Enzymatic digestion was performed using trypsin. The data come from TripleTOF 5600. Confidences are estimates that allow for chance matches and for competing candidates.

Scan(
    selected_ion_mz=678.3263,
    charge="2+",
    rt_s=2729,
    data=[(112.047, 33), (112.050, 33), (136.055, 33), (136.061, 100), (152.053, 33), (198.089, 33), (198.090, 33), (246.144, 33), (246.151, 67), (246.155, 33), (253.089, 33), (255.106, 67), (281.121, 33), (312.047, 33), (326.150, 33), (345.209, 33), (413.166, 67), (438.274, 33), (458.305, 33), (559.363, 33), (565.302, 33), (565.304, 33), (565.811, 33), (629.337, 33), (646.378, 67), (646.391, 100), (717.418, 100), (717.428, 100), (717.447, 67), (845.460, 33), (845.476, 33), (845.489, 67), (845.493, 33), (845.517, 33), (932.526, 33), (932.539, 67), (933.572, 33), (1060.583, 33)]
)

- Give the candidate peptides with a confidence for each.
  AGS(ph)QSQASTLVAR
Confidence in the match: 0.99
Other possibilities: -

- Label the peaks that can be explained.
  m/z 198.089: b3-H3PO4
m/z 246.155: y2
m/z 326.150: b4-H3PO4
m/z 458.305: y4
m/z 559.363: y5
m/z 565.302: y11-H3PO4^2
m/z 629.337: prec-H3PO4^2
m/z 646.391: y6
m/z 717.428: y7
m/z 845.489: y8
m/z 932.526: y9
m/z 1060.583: y10

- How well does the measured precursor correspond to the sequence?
  theoretical_mz=678.3194; error=+10.2 ppm.

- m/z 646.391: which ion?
  That's y6 at m/z 646.391, in other words the last 6 residues (STLVAR), charge 1+.